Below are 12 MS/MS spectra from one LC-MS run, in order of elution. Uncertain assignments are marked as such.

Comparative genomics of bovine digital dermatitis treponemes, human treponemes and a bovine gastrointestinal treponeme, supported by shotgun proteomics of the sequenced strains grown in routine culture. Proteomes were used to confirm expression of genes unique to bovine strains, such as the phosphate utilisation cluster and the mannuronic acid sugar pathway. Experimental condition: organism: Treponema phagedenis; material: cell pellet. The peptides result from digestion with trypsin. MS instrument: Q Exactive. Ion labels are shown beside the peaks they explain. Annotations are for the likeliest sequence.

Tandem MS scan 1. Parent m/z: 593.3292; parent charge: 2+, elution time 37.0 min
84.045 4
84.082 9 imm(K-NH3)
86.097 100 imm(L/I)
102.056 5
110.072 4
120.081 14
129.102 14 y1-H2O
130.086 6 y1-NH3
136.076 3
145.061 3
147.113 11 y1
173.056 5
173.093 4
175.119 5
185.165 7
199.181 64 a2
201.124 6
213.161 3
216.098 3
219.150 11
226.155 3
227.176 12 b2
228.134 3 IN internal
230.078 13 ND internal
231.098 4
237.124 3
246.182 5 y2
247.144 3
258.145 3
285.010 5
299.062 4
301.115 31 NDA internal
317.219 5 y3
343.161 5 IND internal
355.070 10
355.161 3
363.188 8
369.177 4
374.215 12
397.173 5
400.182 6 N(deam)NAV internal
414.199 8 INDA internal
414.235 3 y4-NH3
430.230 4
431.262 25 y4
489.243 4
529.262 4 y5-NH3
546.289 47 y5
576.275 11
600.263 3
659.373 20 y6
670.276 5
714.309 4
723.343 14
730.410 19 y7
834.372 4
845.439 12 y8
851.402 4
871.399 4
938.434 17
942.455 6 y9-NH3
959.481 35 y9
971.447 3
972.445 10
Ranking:
* LINDAIN(deam)NAVK, 98%
Mods: deamidation on N7 | Theoretical neutral mass: 1184.6401 Da | Precursor mass error: +3.2 ppm | Precursor neutral mass: 1184.644 Da

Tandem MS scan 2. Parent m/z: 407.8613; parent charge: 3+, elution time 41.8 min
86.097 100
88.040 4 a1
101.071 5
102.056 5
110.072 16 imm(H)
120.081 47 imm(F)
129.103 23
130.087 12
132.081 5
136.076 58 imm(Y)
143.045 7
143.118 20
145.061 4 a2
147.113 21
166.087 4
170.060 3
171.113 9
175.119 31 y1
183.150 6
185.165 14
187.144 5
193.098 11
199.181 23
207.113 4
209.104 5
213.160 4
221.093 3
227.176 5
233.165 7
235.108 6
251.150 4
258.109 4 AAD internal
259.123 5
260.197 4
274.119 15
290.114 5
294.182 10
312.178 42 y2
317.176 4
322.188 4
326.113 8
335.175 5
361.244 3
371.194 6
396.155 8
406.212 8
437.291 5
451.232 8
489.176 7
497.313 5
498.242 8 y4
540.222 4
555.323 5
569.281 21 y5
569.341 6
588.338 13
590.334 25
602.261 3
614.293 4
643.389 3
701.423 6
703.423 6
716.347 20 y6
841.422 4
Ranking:
* N(deam)GYAVFAADHR, 90%
Mods: deamidation on N1 | Theoretical neutral mass: 1220.5574 Da | Precursor mass error: +3.8 ppm | Precursor neutral mass: 1220.562 Da

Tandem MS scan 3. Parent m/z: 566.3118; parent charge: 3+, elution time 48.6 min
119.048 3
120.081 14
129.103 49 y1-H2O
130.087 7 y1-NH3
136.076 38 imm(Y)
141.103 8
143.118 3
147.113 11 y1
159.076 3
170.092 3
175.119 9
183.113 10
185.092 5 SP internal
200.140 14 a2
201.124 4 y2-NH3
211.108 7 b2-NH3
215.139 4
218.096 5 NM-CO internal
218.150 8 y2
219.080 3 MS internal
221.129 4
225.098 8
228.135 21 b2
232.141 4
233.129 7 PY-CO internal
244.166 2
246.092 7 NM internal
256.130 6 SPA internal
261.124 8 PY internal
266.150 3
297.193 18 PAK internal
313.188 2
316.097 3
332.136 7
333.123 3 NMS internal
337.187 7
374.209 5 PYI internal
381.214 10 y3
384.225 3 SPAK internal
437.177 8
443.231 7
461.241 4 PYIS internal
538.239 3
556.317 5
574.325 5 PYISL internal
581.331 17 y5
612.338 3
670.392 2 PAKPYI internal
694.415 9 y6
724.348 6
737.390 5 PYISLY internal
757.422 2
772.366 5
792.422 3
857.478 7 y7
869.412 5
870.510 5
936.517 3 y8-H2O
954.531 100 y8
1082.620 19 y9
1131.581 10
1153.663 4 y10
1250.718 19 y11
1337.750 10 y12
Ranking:
* INMSPAKPYISLYAK picked at isotope +1, 99%
Mods: none | Theoretical neutral mass: 1694.9066 Da | Precursor neutral mass: 1695.914 Da (M+1 peak)

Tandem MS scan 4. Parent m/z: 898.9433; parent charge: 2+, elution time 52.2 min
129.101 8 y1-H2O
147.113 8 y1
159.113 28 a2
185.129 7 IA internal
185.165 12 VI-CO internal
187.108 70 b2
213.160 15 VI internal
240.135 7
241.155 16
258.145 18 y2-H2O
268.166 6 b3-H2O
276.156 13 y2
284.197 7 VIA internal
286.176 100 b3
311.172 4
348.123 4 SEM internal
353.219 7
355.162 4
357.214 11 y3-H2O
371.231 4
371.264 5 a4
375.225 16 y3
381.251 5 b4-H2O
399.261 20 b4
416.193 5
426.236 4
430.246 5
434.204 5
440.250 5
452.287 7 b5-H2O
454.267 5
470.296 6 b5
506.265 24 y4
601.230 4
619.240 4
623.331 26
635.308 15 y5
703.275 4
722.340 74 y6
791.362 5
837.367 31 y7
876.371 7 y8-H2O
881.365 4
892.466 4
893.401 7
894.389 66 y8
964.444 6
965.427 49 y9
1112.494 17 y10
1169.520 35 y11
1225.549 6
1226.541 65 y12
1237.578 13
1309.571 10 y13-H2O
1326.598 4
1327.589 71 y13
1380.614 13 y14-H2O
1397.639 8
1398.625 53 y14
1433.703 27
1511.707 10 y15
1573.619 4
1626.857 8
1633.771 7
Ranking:
* SVVIATGGFAGN(deam)SEMVEK, 99%
Mods: deamidation on N12 | Theoretical neutral mass: 1795.8662 Da | Precursor mass error: +3.2 ppm | Precursor neutral mass: 1795.872 Da

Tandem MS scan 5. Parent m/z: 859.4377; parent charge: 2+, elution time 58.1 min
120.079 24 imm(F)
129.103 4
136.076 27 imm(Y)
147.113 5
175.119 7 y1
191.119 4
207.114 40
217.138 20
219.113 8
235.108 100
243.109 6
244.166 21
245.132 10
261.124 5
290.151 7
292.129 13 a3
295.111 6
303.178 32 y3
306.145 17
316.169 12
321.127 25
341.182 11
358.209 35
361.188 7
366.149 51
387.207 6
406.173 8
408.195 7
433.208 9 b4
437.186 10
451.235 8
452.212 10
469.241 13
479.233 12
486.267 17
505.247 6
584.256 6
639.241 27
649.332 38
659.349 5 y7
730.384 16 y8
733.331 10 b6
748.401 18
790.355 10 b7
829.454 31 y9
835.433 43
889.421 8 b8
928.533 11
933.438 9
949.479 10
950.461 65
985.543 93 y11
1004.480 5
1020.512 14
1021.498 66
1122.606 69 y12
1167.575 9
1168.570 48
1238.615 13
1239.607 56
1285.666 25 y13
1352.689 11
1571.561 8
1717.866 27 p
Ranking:
* N(deam)GFLYHGVVAAVADGAR, 95%
Mods: deamidation on N1 | Theoretical neutral mass: 1716.8584 Da | Precursor mass error: +1.4 ppm | Precursor neutral mass: 1716.861 Da

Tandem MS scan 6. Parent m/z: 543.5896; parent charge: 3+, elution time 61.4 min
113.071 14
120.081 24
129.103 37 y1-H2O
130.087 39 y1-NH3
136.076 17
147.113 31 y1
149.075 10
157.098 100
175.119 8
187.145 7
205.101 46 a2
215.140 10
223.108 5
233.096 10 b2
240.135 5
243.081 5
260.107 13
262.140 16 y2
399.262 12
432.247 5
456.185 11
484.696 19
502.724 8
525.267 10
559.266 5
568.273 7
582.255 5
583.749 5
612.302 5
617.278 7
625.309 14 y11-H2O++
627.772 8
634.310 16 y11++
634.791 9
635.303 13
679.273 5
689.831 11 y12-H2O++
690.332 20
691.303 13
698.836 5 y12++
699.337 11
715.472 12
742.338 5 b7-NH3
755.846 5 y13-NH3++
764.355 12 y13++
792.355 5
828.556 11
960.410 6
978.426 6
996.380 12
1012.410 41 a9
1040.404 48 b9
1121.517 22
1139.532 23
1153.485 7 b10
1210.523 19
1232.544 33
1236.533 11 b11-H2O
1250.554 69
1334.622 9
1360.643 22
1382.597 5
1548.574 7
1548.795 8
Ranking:
* TMEGINLNELTLDK + a calcium ion in place of two protons (+37.947 Da) (site open), 90%
Precursor neutral mass: 1627.747 Da

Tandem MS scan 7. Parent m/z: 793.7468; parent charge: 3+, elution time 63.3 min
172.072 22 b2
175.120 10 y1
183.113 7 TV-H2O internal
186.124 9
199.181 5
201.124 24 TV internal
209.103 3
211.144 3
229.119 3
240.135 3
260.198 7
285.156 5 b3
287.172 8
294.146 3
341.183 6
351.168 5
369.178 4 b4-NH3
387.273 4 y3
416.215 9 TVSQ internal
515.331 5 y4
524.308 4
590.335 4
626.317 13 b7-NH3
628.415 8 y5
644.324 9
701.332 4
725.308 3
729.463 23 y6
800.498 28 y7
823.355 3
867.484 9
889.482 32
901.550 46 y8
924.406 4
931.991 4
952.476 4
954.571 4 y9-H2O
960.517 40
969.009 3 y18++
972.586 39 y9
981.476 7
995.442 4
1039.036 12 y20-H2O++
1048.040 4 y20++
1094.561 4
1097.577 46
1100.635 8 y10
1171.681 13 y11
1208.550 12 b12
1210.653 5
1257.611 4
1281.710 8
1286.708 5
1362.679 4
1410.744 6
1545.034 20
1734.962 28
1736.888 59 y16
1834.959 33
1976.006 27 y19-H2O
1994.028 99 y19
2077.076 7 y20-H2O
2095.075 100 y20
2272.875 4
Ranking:
* GNLTGTVSQNVDAQATATLQVLR, carrying a sodium ion in place of a proton (+21.982 Da) at an undetermined site, 90%
Precursor neutral mass: 2378.219 Da

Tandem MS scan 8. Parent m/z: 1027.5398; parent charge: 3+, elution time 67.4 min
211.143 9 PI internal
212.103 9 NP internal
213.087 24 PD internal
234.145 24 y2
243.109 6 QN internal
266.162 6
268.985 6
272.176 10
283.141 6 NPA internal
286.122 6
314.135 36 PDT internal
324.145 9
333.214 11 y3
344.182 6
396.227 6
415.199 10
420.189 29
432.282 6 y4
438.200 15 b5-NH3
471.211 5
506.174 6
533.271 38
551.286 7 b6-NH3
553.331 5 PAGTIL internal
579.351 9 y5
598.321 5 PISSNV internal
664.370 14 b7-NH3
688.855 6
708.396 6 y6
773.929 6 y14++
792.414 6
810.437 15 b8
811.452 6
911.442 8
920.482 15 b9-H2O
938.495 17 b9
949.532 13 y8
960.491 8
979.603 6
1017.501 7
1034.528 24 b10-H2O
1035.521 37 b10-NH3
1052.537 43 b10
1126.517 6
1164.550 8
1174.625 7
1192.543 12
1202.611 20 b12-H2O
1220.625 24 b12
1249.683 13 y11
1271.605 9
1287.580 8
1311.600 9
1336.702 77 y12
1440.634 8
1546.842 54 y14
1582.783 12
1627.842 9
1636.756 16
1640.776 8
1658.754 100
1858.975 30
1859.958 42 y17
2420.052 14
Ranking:
* QPAGTILEQNPAPDTPISSNVQLEFVVSK picked at isotope +1, 90%
Mods: none | Theoretical neutral mass: 3078.5873 Da | Precursor neutral mass: 3079.598 Da (M+1 peak)

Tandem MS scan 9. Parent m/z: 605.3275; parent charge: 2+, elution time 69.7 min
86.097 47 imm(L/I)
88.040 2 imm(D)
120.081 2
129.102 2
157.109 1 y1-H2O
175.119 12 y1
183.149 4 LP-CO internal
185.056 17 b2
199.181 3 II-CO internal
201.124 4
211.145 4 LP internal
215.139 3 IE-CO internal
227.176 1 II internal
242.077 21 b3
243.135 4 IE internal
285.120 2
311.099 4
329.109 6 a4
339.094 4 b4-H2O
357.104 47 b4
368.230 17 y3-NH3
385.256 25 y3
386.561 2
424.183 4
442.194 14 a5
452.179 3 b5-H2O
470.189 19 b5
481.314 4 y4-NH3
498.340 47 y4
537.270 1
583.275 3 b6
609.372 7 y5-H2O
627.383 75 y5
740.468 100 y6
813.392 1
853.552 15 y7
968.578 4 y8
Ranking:
* SN(-nh3)GDIIELPIR, 75%
Precursor neutral mass: 1208.640 Da

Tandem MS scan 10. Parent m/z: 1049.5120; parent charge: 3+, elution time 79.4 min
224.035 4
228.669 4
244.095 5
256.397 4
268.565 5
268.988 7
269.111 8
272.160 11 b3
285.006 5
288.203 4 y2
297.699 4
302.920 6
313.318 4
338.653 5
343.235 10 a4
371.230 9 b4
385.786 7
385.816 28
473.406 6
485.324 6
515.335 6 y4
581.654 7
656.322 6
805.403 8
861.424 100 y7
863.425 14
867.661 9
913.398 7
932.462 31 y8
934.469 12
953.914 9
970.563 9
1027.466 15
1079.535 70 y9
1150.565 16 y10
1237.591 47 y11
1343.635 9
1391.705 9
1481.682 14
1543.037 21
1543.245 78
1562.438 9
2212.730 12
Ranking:
* SLAVIDFSGC(cam)TALTDINESAFAGC(cam)ENIIR picked at isotope +2, 75%
* SLAVIDFSGC(cam)TALTDIN(deam)ESAFAGC(cam)ENIIR picked at isotope +1, 15%
Precursor neutral mass: 3145.514 Da (M+2 peak)

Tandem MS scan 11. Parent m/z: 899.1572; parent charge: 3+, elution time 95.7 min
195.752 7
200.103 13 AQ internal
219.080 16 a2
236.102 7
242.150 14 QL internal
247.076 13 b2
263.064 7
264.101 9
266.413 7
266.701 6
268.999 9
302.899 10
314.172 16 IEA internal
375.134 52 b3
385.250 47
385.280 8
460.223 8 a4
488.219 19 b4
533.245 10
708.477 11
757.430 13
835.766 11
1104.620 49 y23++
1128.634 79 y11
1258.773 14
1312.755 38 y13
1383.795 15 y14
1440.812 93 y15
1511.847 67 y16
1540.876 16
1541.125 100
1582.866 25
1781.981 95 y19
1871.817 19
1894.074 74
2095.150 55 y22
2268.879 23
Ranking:
* N(deam)MQLIEALAQAAGAAIGASRPVAETLK, 70%
* NMQ(deam)LIEALAQAAGAAIGASRPVAETLK, 5%
Precursor neutral mass: 2694.450 Da

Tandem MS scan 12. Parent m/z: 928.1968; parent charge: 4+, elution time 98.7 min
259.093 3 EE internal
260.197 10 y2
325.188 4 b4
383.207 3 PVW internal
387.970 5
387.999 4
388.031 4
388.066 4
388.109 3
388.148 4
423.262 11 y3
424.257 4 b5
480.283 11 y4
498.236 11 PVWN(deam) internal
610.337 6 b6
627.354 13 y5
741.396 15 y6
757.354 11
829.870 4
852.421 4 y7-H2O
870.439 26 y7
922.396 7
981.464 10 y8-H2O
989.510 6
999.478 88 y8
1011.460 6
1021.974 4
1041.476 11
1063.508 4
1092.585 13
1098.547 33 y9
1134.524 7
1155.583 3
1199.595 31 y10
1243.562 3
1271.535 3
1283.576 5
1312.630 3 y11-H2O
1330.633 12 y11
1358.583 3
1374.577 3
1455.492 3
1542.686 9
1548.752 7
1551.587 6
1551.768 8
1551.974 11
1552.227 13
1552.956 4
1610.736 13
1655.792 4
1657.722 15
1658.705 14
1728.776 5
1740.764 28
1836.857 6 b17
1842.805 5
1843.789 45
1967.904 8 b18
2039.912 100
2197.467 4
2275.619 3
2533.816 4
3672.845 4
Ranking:
* AGVPVWN(deam)GLTDDFHPTQMLADIMTVEENFGYLK, 70%
Precursor neutral mass: 3708.758 Da